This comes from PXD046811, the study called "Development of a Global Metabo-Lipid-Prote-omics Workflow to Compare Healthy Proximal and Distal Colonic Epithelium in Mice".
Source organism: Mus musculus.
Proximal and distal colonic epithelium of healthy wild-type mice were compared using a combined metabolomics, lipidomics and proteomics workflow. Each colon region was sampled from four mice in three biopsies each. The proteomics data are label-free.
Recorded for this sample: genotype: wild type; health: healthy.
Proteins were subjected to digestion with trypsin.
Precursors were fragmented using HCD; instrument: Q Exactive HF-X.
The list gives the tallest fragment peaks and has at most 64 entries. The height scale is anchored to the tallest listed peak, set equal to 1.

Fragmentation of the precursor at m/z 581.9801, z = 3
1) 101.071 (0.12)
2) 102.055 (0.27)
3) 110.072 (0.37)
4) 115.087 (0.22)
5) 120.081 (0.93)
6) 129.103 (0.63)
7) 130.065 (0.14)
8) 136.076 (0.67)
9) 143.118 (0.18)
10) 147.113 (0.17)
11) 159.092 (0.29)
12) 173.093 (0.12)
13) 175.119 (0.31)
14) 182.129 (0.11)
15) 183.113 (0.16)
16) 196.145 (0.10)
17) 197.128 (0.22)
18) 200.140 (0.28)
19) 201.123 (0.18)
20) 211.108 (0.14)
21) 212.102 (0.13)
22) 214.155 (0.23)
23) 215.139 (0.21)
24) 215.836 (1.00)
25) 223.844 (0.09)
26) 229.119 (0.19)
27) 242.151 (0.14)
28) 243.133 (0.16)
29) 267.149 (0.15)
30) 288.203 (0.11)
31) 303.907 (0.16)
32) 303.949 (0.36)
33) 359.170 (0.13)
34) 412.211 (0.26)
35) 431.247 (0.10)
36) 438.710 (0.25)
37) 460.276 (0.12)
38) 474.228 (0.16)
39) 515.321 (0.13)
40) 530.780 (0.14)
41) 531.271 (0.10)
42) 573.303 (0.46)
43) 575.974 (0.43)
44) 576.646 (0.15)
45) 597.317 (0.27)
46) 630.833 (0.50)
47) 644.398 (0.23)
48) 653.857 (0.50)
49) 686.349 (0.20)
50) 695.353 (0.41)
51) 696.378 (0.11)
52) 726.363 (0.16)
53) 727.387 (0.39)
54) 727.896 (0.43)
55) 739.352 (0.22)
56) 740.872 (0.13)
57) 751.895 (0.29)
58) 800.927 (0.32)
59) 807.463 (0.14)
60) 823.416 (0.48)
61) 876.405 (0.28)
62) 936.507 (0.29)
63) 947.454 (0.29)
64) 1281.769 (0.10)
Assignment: QLLESLLAHYC(cam)QLR
Probability: 0.99
Intensity explained: 32%
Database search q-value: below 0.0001
Precursor neutral mass: 1742.918 Da
Stretches of unproven order: Q1-L2, S5-L6, Y10-Q12
Fragment matches: 136.076 (imm. Y), 630.833 (y10²⁺), 575.974 (precursor-H2O³⁺), 695.353 (y11²⁺), 110.072 (imm. H), 175.119 (y1), 947.454 (y7), 751.895 (y12²⁺), 876.405 (y6), 102.055 (imm. E), 438.710 (y6²⁺), 214.155 (a2), 739.352 (y5), 686.349 (y11-H2O²⁺), 474.228 (y7²⁺), 242.151 (b2), 530.780 (y8²⁺), 101.071 (a1), 288.203 (y2)